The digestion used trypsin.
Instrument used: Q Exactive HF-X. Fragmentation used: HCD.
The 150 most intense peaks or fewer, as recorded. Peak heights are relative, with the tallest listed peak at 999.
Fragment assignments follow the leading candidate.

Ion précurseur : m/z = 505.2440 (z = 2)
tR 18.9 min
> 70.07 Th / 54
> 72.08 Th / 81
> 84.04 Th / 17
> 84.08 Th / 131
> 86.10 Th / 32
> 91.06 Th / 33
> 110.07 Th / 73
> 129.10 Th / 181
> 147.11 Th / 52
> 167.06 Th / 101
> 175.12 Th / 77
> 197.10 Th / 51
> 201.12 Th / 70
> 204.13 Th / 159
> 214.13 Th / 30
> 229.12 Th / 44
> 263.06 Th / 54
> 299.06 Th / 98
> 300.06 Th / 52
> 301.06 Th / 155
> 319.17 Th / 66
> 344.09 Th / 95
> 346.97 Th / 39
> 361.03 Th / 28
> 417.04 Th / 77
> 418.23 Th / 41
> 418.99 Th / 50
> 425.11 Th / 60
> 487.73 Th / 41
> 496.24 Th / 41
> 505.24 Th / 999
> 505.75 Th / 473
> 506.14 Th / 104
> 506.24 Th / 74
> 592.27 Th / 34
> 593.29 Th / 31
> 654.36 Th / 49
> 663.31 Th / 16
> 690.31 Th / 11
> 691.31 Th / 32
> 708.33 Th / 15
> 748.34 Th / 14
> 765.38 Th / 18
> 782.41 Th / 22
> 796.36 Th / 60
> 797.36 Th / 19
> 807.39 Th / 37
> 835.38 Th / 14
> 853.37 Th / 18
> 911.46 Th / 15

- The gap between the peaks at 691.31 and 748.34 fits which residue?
  Delta = 57.03; match: glycine (G) (residue mass 57.02).

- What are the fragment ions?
  175.12 is y1 +R, 319.17 is y3 +GS, 592.27 is y6 +GSE, 796.36 is y8 +GF, 214.13 is b2 +GR, 691.31 is b7, 748.34 is b8 +G, 835.38 is b9 +S, 197.10 is b2-NH3, 229.12 is b5-H2O++, 496.24 is p-H2O++, 505.24 is p++, 84.04 is imm. E-H2O, 505.75 is p++ M+1, 506.24 is p++ M+2, 797.36 is y8 M+1

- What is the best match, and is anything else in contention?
  GRGFGSEGSR
Posterior probability: 0.99
Not ruled out: none found
Probably mixed in: VEQHVVDGK, 2+, precursor 505.77. Ions: 147.11 is y1, 204.13 is y2, 418.23 is y4, 782.41 is y7, 807.39 is b7, 911.46 is y8